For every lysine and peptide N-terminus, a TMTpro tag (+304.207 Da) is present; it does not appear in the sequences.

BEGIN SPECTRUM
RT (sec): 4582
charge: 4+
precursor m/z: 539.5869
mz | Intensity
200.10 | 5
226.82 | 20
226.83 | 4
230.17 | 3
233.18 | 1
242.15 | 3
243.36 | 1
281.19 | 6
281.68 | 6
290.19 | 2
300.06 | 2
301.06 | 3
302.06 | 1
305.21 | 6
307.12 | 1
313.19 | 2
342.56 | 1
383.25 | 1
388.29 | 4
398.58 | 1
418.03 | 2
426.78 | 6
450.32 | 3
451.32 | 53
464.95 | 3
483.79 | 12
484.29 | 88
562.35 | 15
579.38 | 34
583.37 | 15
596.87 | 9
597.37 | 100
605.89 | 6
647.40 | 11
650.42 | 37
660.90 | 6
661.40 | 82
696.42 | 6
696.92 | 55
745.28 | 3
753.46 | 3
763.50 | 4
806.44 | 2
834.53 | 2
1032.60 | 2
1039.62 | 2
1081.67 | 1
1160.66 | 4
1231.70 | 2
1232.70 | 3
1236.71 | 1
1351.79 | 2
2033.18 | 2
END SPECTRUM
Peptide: KDDLIQALAQK 0.99
Modifications: only the fixed ones; Molecular formula: C78[13C]21H170N18[15N]6O27; Cleavages seen: 8 of 10; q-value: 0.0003; Source protein: Xaa-Pro aminopeptidase (pepP, Q6MR92); Residues: 336-346; Species: Bdellovibrio bacteriovorus; Residues whose order the peaks leave open: K1-D2
Fragment matches: {"451.32": "y1+", "579.38": "y2+", "290.19": "y2++", "650.42": "y3+", "763.50": "y4+", "834.53": "y5+", "426.78": "b2++", "484.29": "b3++", "597.37": "b5++", "661.40": "b6++", "696.92": "b7++", "753.46": "b8++", "562.35": "y2-NH3+", "281.68": "y2-NH3++", "200.10": "QA internal", "242.15": "IQ internal", "313.19": "IQA internal", "305.21": "whole tag"}

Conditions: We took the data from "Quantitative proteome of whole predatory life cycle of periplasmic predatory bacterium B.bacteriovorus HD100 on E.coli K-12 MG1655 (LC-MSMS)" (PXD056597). organism=Bdellovibrio bacteriovorus HD100. Digested with trypsin. Measured on Orbitrap Fusion Lumos.